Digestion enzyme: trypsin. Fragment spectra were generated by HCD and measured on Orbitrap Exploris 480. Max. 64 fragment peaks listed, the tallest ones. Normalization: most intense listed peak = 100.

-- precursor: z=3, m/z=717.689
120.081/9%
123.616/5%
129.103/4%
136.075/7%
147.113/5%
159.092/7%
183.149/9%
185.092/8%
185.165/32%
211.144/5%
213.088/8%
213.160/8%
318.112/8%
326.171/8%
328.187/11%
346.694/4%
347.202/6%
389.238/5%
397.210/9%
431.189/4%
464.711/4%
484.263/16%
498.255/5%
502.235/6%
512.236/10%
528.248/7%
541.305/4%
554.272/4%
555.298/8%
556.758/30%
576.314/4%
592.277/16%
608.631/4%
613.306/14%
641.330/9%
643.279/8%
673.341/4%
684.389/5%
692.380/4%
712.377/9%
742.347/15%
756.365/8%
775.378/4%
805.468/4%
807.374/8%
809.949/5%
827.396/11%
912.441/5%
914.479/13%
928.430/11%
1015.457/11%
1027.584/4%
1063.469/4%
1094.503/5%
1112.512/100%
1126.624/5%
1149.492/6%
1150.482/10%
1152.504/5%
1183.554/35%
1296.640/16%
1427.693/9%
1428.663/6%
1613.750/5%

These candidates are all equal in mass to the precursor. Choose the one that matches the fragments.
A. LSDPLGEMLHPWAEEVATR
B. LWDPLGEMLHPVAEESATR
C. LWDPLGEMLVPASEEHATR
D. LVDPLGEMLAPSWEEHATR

Candidate D.

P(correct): 0.99
Fragment assignments:
| m/z | ion |
|---|---|
| 1112.51 | y9 |
| 1183.55 | y10 |
| 185.17 | a2 |
| 556.76 | y9++ |
| 1296.64 | y11 |
| 484.26 | y4 |
| 592.28 | y10++ |
| 742.35 | y6 |
| 613.31 | y5 |
| 1015.46 | y8 |
| 928.43 | y7 |
| 328.19 | b3 |
| 397.21 | PLGE internal |
| 183.15 | PL-CO internal |
| 1427.69 | y12 |
| 641.33 | PLGEML internal |
| 213.09 | DP internal |
| 213.16 | b2 |
| 807.37 | y14++ |
| 185.09 | PS internal |
| 326.17 | DPL internal |
| 318.11 | GEM internal |
| 159.09 | imm(W) |
| 528.25 | PLGEM internal |
| 347.20 | y3 |
| 1613.75 | y14 |
| 912.44 | y16++ |
| 1094.50 | y9-H2O |
| 211.14 | PL internal |
| 608.63 | y16+++ |
| 464.71 | y7++ |